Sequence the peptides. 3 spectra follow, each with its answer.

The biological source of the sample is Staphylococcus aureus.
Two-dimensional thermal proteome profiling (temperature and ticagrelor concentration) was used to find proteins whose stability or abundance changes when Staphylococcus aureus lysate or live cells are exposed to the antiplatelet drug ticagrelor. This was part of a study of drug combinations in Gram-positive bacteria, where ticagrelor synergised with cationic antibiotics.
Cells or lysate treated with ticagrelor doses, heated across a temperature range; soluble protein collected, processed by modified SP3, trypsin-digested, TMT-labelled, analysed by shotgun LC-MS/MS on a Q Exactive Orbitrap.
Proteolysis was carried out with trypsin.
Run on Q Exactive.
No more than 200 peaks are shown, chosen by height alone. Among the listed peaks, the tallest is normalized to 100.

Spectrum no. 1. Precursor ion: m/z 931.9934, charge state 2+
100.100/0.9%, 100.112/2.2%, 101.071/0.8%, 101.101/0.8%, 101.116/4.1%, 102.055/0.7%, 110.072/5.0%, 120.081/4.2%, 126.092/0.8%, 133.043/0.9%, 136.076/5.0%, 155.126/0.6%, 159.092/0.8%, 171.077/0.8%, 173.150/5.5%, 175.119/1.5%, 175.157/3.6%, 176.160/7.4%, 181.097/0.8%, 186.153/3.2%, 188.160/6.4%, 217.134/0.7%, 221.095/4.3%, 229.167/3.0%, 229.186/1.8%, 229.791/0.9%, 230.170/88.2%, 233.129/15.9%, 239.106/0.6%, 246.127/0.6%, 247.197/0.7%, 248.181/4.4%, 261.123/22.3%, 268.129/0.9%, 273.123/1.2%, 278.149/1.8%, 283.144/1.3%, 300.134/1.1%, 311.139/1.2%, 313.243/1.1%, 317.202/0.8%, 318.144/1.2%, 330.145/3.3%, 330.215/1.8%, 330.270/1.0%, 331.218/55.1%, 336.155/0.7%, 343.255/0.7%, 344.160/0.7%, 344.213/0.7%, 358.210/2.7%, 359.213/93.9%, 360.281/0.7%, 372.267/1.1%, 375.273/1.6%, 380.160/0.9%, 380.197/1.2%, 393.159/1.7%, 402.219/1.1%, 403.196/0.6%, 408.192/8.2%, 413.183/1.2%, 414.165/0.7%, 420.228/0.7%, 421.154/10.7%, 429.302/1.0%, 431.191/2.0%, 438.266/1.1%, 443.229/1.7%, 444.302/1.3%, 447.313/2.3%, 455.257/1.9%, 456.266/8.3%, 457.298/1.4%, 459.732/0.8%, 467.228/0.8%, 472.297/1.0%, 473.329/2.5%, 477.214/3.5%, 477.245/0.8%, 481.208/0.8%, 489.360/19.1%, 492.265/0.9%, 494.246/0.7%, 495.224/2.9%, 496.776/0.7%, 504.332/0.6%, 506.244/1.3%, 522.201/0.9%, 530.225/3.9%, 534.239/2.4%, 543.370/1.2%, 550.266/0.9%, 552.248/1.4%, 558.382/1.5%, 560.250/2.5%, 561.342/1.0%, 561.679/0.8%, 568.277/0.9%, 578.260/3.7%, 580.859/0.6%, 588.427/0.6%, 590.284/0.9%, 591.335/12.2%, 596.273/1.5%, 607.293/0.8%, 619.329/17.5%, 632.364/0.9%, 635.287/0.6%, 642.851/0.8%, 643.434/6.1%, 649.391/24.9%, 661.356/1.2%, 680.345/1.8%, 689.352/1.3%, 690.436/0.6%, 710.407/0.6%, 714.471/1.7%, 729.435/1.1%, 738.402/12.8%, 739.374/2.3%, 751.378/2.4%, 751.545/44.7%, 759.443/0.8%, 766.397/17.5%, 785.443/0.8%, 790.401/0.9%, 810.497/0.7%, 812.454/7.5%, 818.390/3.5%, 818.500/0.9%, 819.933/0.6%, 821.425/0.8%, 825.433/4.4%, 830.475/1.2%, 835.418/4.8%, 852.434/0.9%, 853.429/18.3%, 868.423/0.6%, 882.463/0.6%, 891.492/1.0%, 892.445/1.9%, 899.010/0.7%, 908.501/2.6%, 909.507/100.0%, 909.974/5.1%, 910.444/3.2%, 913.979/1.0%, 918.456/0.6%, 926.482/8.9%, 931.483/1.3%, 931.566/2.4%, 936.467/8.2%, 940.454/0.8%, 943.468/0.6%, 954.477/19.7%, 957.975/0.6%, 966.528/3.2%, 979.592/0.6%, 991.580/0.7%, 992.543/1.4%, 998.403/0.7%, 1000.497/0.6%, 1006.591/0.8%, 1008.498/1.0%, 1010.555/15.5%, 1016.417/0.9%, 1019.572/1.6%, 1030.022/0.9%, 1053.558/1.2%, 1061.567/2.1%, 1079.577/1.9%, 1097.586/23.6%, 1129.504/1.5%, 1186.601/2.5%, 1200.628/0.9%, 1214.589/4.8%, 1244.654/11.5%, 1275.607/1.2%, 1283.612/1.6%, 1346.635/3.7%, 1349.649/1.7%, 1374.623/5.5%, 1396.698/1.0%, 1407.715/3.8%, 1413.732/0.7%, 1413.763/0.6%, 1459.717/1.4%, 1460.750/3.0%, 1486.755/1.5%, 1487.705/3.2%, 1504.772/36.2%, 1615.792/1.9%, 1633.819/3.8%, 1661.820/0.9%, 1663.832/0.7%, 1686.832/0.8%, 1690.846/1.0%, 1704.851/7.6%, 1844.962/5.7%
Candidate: (tmt)-EPYFSTPYC(cam)IK(tmt), probability 0.99
Formula: C82[13C]8H133N15[15N]2O23S; Calculated monoisotopic mass: 1861.9690 Da; Precursor error: +1.7 ppm; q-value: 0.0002; Neutral mass: 1861.972 Da
Fragment assignments:
m/z 102.055: E immonium
m/z 120.081: F immonium
m/z 133.043: C(cam) immonium
m/z 136.076: Y immonium
m/z 230.170: tag ion
m/z 233.129: internal-PY-CO
m/z 261.123: internal-PY
m/z 283.144: internal-YF-CO
m/z 311.139: internal-YF
m/z 318.144: internal-FST-H2O
m/z 331.218: a1
m/z 336.155: internal-FST
m/z 359.213: b1
m/z 408.192: internal-PYF
m/z 421.154: internal-PYC(cam)
m/z 455.257: y5 2+
m/z 456.266: b2
m/z 489.360: y2
m/z 495.224: internal-PYFS
m/z 496.776: y6-H2O 2+
m/z 522.201: internal-TPYC(cam)
m/z 534.239: internal-PYC(cam)I
m/z 591.335: a3
m/z 596.273: internal-PYFST
m/z 619.329: b3
m/z 632.364: y3-NH3
m/z 649.391: y3
m/z 738.402: a4
m/z 766.397: b4
m/z 812.454: y4
m/z 825.433: a5
m/z 835.418: b5-H2O
m/z 853.429: b5
m/z 909.507: y5
m/z 926.482: a6
m/z 936.467: b6-H2O
m/z 954.477: b6
m/z 992.543: y6-H2O
m/z 1010.555: y6
m/z 1079.577: y7-H2O
m/z 1097.586: y7
m/z 1186.601: a8
m/z 1214.589: b8
m/z 1244.654: y8
m/z 1346.635: a9
m/z 1374.623: b9
m/z 1407.715: y9
m/z 1459.717: a10
m/z 1486.755: y10-H2O
m/z 1487.705: b10
m/z 1504.772: y10

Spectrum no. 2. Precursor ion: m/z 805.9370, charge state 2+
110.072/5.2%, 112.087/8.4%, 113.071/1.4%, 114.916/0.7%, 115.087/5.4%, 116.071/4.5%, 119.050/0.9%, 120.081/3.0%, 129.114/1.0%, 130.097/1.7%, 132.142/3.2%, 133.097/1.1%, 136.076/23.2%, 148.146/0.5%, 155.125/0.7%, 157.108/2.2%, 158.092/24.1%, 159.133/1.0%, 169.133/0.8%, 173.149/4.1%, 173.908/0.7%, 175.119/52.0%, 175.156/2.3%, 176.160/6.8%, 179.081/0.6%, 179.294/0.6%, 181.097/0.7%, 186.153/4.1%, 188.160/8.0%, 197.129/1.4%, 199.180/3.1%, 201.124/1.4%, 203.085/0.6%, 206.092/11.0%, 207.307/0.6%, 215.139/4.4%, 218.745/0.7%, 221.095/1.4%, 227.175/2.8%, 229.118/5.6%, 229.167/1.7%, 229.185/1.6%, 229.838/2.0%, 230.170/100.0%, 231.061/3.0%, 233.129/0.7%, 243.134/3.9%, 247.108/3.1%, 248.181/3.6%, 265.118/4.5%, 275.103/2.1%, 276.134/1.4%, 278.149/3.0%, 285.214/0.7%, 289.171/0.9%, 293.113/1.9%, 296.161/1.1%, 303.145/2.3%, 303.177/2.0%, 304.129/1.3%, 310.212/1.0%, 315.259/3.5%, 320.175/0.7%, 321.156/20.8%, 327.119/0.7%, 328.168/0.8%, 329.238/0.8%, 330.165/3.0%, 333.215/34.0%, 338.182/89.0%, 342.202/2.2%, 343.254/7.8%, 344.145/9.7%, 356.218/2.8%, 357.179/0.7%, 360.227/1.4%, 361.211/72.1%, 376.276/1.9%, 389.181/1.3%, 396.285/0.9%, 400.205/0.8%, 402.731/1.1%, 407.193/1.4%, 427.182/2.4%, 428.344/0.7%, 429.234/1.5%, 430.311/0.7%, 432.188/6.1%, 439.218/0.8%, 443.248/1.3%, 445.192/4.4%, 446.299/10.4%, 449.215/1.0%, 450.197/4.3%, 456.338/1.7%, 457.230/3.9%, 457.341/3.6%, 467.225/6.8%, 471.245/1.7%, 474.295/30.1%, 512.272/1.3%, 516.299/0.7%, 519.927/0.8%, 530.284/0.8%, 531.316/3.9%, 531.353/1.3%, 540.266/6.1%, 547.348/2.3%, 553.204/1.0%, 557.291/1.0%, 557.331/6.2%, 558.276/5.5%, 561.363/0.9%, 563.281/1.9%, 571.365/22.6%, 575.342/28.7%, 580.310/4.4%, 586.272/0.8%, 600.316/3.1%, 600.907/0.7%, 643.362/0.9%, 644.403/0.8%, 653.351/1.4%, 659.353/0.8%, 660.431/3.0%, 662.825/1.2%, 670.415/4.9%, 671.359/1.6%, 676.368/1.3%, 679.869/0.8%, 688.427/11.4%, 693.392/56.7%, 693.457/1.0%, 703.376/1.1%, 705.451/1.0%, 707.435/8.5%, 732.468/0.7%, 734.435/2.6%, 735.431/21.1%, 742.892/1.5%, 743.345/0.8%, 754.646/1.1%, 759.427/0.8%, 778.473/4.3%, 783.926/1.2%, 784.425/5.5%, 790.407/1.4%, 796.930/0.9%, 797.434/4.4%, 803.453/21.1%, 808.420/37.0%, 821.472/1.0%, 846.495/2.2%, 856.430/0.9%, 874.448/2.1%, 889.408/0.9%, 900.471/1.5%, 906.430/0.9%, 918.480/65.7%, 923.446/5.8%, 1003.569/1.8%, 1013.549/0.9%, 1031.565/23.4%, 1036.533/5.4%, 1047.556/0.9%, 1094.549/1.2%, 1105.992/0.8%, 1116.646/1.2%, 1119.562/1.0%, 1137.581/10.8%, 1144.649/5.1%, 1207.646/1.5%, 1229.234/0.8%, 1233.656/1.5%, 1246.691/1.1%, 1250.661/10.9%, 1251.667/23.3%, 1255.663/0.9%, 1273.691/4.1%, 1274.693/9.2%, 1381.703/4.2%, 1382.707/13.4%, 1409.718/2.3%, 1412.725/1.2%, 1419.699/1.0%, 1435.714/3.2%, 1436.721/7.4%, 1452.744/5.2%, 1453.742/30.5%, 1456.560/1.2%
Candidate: (tmt)-MITIDDLIEYR, probability 0.99
Formula: C69[13C]4H120N15[15N]O22S; Calculated monoisotopic mass: 1609.8588 Da; Precursor error: +0.4 ppm; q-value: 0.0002; Neutral mass: 1609.859 Da
Fragment assignments:
m/z 112.087: R-NH3 immonium
m/z 129.114: R immonium
m/z 136.076: Y immonium
m/z 157.108: y1-H2O
m/z 158.092: y1-NH3
m/z 175.119: y1
m/z 197.129: internal-IT-H2O
m/z 199.180: internal-LI-CO
m/z 201.124: internal-ID-CO
m/z 215.139: internal-IT
m/z 227.175: internal-LI
m/z 229.118: internal-ID
m/z 230.170: tag ion
m/z 231.061: internal-DD
m/z 243.134: internal-IE
m/z 265.118: internal-EY-CO
m/z 275.103: internal-EY-H2O
m/z 293.113: internal-EY
m/z 321.156: y2-NH3
m/z 330.165: internal-TID
m/z 333.215: a1
m/z 338.182: y2
m/z 342.202: internal-DLI
m/z 344.145: internal-IDD
m/z 356.218: internal-LIE
m/z 361.211: b1
m/z 443.248: internal-ITID
m/z 445.192: internal-TIDD
m/z 446.299: a2
m/z 449.215: y3-H2O
m/z 450.197: y3-NH3
m/z 457.230: internal-IDDL
m/z 467.225: y3
m/z 471.245: internal-DLIE
m/z 474.295: b2
m/z 547.348: a3
m/z 557.331: b3-H2O
m/z 563.281: y4-NH3
m/z 575.342: b3
m/z 580.310: y4
m/z 660.431: a4
m/z 670.415: b4-H2O
m/z 676.368: y5-NH3
m/z 688.427: b4
m/z 693.392: y5
m/z 790.407: y6-H2O
m/z 796.930: precursor-H2O 2+
m/z 803.453: b5
m/z 808.420: y6
m/z 900.471: b6-H2O
m/z 918.480: b6
m/z 923.446: y7
m/z 1003.569: a7
m/z 1013.549: b7-H2O
m/z 1031.565: b7
m/z 1036.533: y8
m/z 1116.646: a8
m/z 1119.562: y9-H2O
m/z 1137.581: y9
m/z 1144.649: b8
m/z 1250.661: y10
m/z 1273.691: b9

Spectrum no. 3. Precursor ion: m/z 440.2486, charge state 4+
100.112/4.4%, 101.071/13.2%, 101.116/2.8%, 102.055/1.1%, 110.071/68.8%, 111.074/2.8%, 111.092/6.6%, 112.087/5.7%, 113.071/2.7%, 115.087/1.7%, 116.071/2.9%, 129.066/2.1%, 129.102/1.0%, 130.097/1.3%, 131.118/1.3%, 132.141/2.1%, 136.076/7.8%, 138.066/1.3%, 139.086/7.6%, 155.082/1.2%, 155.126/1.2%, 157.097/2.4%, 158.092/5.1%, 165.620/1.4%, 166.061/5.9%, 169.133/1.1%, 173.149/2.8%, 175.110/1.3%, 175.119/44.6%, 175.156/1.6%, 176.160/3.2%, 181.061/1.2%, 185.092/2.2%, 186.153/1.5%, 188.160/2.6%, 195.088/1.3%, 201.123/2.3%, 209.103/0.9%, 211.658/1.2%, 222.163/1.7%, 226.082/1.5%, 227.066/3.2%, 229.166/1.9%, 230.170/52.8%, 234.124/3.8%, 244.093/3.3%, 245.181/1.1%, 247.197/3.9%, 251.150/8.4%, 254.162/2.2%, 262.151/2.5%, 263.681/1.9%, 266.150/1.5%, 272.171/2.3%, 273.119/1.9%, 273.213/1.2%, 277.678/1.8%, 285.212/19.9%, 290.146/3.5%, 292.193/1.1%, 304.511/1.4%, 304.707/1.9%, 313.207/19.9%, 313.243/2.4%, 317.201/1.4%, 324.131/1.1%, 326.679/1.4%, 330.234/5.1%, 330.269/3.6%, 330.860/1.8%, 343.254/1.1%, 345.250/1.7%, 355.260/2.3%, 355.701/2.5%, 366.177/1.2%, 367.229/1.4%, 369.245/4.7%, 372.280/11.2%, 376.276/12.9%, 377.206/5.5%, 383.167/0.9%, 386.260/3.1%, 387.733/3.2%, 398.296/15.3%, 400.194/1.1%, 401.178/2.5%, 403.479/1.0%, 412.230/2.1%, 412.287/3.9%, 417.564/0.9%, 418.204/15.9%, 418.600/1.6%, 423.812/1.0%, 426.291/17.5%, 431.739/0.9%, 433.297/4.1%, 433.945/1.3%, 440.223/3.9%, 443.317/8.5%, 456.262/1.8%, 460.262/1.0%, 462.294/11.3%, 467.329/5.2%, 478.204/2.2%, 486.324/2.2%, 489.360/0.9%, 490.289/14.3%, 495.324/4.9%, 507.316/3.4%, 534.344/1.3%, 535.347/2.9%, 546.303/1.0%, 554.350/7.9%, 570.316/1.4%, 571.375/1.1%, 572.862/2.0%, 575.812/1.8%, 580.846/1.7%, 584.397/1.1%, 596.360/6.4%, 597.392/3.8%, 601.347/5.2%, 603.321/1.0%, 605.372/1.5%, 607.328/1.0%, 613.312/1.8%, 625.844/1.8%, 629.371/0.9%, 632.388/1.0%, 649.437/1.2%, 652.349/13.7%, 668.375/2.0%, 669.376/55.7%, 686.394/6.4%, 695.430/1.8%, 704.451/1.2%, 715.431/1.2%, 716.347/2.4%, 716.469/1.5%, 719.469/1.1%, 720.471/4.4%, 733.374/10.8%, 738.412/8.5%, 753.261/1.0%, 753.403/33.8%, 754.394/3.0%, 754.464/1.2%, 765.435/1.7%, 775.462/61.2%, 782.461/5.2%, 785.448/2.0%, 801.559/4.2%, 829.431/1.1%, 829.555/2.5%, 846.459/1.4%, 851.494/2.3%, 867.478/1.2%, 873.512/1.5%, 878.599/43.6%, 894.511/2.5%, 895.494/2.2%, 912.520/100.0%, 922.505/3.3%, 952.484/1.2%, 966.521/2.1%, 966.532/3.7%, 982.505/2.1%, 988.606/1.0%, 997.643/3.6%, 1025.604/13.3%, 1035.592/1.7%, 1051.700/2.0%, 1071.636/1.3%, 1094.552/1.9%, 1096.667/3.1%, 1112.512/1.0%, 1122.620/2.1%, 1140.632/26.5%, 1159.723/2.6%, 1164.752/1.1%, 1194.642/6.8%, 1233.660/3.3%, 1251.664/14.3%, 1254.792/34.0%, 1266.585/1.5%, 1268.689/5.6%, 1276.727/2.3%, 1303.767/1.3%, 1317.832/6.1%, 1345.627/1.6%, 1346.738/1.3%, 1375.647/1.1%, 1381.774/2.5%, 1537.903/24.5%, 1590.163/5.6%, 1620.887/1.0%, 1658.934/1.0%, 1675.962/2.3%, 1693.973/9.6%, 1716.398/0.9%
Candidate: (tmt)-M(ox)IQDLHK(tmt)QDR, probability 0.99
Formula: C69[13C]8H130N20[15N]2O22S; Calculated monoisotopic mass: 1756.9660 Da; Precursor error: -0.4 ppm; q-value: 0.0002; Neutral mass: 1756.965 Da
Fragment assignments:
m/z 101.071: Q immonium
m/z 110.071: H immonium
m/z 111.074: H immonium M+1
m/z 112.087: R-NH3 immonium
m/z 158.092: y1-NH3
m/z 175.119: y1
m/z 230.170: tag ion
m/z 273.119: y2-NH3
m/z 290.146: y2
m/z 366.177: internal-DLH
m/z 377.206: b1
m/z 400.194: y3-H2O
m/z 401.178: y3-NH3
m/z 418.204: y3
m/z 426.291: b2-CH4SO
m/z 462.294: a2
m/z 490.289: b2
m/z 554.350: b3-CH4SO
m/z 601.347: internal-K(tmt)QD
m/z 625.844: y8-H2O 2+
m/z 669.376: b4-CH4SO
m/z 716.347: b4-NH3
m/z 733.374: b4
m/z 738.412: internal-HK(tmt)QD
m/z 775.462: y4
m/z 782.461: b5-CH4SO
m/z 829.431: b5-NH3
m/z 846.459: b5
m/z 894.511: y5-H2O
m/z 895.494: y5-NH3
m/z 912.520: y5
m/z 1025.604: y6
m/z 1122.620: y7-H2O
m/z 1140.632: y7
m/z 1251.664: y8-NH3
m/z 1268.689: y8
m/z 1381.774: y9